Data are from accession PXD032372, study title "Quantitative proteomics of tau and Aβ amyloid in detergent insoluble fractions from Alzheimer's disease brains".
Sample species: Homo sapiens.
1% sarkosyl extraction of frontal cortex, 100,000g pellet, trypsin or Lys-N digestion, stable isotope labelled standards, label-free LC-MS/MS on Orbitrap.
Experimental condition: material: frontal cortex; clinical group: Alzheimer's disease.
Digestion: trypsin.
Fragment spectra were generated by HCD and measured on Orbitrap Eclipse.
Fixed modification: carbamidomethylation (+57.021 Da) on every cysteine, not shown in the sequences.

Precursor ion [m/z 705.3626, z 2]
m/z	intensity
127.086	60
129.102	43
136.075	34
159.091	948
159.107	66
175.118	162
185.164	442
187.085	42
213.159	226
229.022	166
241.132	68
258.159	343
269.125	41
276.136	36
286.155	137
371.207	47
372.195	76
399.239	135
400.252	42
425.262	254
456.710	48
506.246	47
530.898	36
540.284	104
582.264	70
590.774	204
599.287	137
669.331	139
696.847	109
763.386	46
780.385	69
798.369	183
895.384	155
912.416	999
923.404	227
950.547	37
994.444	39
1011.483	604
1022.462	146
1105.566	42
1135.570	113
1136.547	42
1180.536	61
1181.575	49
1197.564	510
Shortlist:
1. LVWVNEEDHLR | secure, 99%
Formula: C63H96N18O19
Calculated monoisotopic mass: 1408.7099 Da
Bond coverage: 8 of 10
Precursor neutral mass: 1408.711 Da
Specificity: one end was not made by the enzyme
Ion assignments: 912.416 -> y7, 159.091 -> immonium W, 1011.483 -> y8, 1197.564 -> y9, 185.164 -> a2, 258.159 -> internal VW-CO, 425.262 -> y3, 213.159 -> b2, 590.774 -> y9-NH3++, 798.369 -> y6, 175.118 -> y1, 895.384 -> y7-NH3, 669.331 -> y5, 286.155 -> internal VW, 599.287 -> y9++, 399.239 -> b3, 696.847 -> precursor-NH3++, 540.284 -> y4, 1180.536 -> y9-NH3, 456.710 -> y7++, 506.246 -> y8++